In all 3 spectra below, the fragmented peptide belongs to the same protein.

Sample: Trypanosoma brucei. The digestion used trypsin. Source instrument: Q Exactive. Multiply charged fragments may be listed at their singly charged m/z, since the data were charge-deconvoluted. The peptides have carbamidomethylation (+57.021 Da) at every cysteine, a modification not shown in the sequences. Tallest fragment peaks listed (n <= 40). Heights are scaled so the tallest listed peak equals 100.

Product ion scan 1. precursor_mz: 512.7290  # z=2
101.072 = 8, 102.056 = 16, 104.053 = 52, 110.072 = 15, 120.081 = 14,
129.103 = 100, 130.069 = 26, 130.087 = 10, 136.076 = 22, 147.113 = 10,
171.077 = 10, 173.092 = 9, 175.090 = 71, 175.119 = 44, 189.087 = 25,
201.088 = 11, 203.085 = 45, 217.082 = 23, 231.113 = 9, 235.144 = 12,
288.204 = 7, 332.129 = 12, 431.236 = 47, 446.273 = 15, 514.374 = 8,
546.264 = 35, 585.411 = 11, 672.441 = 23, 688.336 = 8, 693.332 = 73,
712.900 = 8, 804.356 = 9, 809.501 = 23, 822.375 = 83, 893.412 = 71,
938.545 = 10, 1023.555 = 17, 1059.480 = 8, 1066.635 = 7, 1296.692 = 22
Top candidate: MAEFDQQR
Reliability: 0.99
Interpreted peaks: 101.072 (immonium Q), 102.056 (immonium E), 104.053 (immonium M), 120.081 (immonium F), 173.092 (int. AE-28), 175.090 (a(2)), 175.119 (y(1)), 201.088 (int. AE), 203.085 (b(2)), 332.129 (b(3)), 431.236 (y(3)), 546.264 (y(4)), 693.332 (y(5)), 822.375 (y(6)), 893.412 (y(7))

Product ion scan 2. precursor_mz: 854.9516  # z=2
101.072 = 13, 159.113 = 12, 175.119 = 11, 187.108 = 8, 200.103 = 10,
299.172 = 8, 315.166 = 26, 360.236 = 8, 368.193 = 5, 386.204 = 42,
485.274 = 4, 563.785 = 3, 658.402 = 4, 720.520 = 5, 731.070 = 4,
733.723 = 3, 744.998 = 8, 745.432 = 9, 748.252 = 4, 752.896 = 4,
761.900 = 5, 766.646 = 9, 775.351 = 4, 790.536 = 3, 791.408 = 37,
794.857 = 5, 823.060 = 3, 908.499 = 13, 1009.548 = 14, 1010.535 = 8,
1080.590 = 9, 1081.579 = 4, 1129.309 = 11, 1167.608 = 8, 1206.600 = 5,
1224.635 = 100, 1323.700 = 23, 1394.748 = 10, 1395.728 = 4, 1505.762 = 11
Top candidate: SVQAVGSATYSAQVGKR
Reliability: 0.99
Interpreted peaks: 101.072 (immonium Q), 159.113 (a(2)), 175.119 (y(1)), 187.108 (b(2)), 200.103 (int. QA), 299.172 (int. VQA), 315.166 (b(3)), 360.236 (y(3)), 368.193 (b(4)-18), 386.204 (b(4)), 485.274 (b(5)), 658.402 (y(6)), 745.432 (y(7)), 752.896 (y(15)-18^2), 761.900 (y(15)^2), 908.499 (y(8)), 1009.548 (y(9)), 1080.590 (y(10)), 1167.608 (y(11)), 1224.635 (y(12)), 1323.700 (y(13)), 1394.748 (y(14)), 1505.762 (y(15)-17)

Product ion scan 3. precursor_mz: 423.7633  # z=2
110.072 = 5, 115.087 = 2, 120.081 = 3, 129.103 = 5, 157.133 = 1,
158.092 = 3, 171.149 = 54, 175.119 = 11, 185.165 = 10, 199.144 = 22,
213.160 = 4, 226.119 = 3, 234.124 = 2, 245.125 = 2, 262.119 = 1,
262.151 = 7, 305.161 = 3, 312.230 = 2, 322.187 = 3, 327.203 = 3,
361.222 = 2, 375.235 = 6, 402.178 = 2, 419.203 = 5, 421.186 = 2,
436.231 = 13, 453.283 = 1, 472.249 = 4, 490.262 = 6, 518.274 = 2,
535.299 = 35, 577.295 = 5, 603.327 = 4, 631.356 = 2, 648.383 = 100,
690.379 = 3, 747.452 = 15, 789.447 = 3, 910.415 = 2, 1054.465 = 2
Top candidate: VVIVNFR
Reliability: 0.99
Interpreted peaks: 120.081 (immonium F), 158.092 (y(1)-17), 171.149 (a(2)), 175.119 (y(1)), 185.165 (int. VI-28), 199.144 (b(2)), 213.160 (int. VI), 234.124 (int. NF-28), 262.119 (int. NF), 305.161 (y(2)-17), 312.230 (b(3)), 322.187 (y(2)), 327.203 (int. IVN), 419.203 (y(3)-17), 436.231 (y(3)), 518.274 (y(4)-17), 535.299 (y(4)), 631.356 (y(5)-17), 648.383 (y(5)), 747.452 (y(6))

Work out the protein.
Translation initiation factor, putative (Tb05.27M3.120, Q57Z81).

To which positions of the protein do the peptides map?
MAEFDQQR (108-115), VVIVNFR (193-199), SVQAVGSATYSAQVGKR (287-303).

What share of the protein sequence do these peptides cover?
Of the 313 residues in the protein, the peptides cover 32, or 10%.